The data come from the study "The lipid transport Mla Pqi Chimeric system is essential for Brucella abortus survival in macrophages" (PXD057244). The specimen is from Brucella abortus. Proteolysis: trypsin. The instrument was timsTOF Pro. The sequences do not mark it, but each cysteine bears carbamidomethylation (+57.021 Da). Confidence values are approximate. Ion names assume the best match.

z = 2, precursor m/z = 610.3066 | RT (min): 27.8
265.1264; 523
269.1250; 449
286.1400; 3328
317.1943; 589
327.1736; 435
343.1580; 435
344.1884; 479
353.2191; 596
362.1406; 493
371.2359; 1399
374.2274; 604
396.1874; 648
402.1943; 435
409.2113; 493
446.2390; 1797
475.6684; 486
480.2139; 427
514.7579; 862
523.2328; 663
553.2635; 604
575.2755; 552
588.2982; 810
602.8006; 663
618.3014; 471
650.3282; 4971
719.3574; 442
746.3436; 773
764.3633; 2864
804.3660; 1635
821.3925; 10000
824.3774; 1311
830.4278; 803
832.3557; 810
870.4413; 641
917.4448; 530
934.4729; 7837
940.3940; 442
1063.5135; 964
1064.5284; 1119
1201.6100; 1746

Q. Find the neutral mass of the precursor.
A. Evaluating 2 × (m/z − 1.00728) gives 1218.599 Da.

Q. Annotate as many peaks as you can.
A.
317.19 y3
446.24 y4
650.33 y6
764.36 y7
821.39 y8
934.47 y9
1063.51 y10
286.14 b3
804.37 y8-NH3
402.19 y8-H2O^2
917.44 y9-NH3
553.26 b6-NH3

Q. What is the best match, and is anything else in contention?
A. GVEIGNGFEAAR (prob. 0.99)

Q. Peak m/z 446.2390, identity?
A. m/z 446.2390: y4, the last 4 residues (EAAR), charge 1+.